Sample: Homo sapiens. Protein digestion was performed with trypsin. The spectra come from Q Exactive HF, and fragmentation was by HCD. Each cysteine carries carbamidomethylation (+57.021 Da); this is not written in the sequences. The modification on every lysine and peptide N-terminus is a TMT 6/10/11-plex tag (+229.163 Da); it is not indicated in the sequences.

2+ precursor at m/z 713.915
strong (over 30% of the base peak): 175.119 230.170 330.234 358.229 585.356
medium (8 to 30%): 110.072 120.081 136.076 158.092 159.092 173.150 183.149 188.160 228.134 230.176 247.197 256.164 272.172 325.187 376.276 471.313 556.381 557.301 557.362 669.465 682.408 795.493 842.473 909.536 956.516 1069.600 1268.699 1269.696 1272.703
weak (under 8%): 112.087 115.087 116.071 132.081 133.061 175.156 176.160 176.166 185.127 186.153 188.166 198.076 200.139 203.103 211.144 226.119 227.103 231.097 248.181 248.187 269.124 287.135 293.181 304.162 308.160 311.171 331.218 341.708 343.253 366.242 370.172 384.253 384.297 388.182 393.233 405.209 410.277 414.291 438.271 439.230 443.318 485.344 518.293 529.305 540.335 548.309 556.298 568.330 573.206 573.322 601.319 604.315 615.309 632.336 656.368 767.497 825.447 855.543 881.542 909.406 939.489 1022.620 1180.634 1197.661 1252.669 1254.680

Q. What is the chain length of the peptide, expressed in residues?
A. It has 10 residues.

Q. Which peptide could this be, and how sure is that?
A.
#1 QLNPINLTER	99%

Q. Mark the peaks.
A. 175.119 is y(1), 304.162 is y(2), 405.209 is y(3), 518.293 is y(4), 632.336 is y(5), 842.473 is y(7), 956.516 is y(8), 1069.600 is y(9), 358.229 is b(1), 471.313 is b(2), 585.356 is b(3), 682.408 is b(4), 795.493 is b(5), 909.536 is b(6), 1022.620 is b(7), 158.092 is y(1)-NH3, 287.135 is y(2)-NH3, 388.182 is y(3)-NH3, 615.309 is y(5)-NH3, 308.160 is y(5)-NH3++, 825.447 is y(7)-NH3, 939.489 is y(8)-NH3, 568.330 is b(3)-NH3, 330.234 is a(1), 443.318 is a(2), 557.362 is a(3), 767.497 is a(5), 881.542 is a(6), 183.149 is int. PI-CO, 200.139 is int. LN-CO, 203.103 is int. TE-CO, 211.144 is int. PI, 228.134 is int. LN, 231.097 is int. TE, 325.187 is int. LNP, 438.271 is int. LNPI, 439.230 is int. NPIN, 112.087 is imm. R-NH3, 230.170 is cleaved tag

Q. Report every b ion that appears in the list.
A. b1, b2, b3, b4, b5, b6 and b7.

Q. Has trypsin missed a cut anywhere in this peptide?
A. Zero.